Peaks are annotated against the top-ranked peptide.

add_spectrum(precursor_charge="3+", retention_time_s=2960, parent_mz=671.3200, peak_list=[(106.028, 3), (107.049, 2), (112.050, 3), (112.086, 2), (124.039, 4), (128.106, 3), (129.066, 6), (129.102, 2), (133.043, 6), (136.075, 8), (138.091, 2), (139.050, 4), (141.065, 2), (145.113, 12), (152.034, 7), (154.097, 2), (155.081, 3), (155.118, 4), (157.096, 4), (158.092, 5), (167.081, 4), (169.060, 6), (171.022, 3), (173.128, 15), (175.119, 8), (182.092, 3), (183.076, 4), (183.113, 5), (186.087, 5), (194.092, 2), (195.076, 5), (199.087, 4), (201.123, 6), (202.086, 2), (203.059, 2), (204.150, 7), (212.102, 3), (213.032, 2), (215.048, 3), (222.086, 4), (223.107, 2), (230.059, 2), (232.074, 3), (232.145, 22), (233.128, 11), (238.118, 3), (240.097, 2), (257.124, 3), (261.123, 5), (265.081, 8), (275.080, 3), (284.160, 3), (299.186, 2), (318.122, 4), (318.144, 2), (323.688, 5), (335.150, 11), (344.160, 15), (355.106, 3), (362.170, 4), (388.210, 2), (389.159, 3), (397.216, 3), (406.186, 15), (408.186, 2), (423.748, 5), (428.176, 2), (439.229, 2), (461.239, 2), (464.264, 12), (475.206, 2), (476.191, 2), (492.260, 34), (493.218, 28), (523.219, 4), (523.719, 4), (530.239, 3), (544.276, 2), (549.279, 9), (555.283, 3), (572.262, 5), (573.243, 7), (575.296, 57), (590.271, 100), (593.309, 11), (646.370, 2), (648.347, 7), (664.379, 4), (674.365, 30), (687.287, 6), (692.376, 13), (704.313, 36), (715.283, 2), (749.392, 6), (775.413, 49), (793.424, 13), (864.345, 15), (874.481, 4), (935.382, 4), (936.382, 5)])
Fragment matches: 175.119 is y1+ +R, 335.150 is y2+ +C(+57.02), 406.186 is y3+ +A, 493.218 is y4+ +S, 590.271 is y5+ +P, 704.313 is y6+ +N, 864.345 is y7+ +C(+57.02), 935.382 is y8+ +A, 232.145 is b1+ +(+144.10)-S, 492.260 is b3+ +PY, 593.309 is b4+ +T, 692.376 is b5+ +V, 793.424 is b6+ +T, 158.092 is y1-NH3+, 318.122 is y2-NH3+, 389.159 is y3-NH3+, 475.206 is y4-H2O+, 476.191 is y4-NH3+, 572.262 is y5-H2O+, 573.243 is y5-NH3+, 687.287 is y6-NH3+, 523.219 is y9-H2O++, 575.296 is b4-H2O+, 674.365 is b5-H2O+, 775.413 is b6-H2O+, 874.481 is b7-H2O+, 464.264 is a3+, 664.379 is a5+, 129.102 is VG-CO internal, 157.096 is VG internal, 173.128 is TV-CO internal, 183.113 is TV-H2O internal, 186.087 is GQ internal, 201.123 is TV internal, 212.102 is NP internal, 232.074 is AC(+57.02) internal, 233.128 is PY-CO internal, 257.124 is GQA internal, 261.123 is PY internal, 275.080 is C(+57.02)N internal, 344.160 is PYT-H2O internal, 362.170 is PYT internal, 461.239 is PYTV internal, 112.086 is imm R-NH3, 133.043 is imm C(cam), 136.075 is imm Y, 523.719 is y9-H2O++ isotope, 936.382 is y8+ isotope
Candidate: (+144.10)-SPYTVTVGQAC(+57.02)NPSAC(+57.02)R
Certainty: 0.99
Calculated monoisotopic mass: 2010.9373 Da; Error: +0.4 ppm; Bonds covered: 13 of 16; Protein match: Filamin-A (FLNA, P21333); Organism: Homo sapiens

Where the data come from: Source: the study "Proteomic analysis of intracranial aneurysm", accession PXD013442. Derived from Homo sapiens. Enzymatic digestion was performed using trypsin. MS2 spectra: HCD, acquired on LTQ Orbitrap.